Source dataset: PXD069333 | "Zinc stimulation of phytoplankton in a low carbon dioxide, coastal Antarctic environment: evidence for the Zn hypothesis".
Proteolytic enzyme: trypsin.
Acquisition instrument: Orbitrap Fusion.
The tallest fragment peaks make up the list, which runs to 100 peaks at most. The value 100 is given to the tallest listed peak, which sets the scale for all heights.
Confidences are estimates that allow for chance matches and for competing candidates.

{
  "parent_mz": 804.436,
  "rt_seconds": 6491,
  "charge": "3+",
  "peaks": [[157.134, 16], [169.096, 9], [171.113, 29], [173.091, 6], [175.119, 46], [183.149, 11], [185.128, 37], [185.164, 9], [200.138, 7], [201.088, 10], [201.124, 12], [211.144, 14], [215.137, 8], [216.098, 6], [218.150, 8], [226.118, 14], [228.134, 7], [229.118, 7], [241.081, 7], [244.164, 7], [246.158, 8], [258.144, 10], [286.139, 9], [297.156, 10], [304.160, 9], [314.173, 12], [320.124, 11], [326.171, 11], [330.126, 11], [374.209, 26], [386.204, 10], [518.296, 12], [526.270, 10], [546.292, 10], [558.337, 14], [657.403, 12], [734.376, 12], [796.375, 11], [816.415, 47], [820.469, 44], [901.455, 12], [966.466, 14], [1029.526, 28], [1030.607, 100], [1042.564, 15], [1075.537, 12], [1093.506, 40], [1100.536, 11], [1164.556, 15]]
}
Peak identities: 175.12: y1 +R, 374.21: y3 +AQ, 558.34: y5 +AL, 657.40: y6 +V, 820.47: y7 +Y, 1030.61: y9 +PL, 171.11: b2 +AV, 258.14: b3 +S
First choice: AVSEM[+15.9949]NGHILANKPLYVALAQR [90%]
Formula: C106H175N31O31S
Intensity explained: 34%
Bonds covered: 8 of 21
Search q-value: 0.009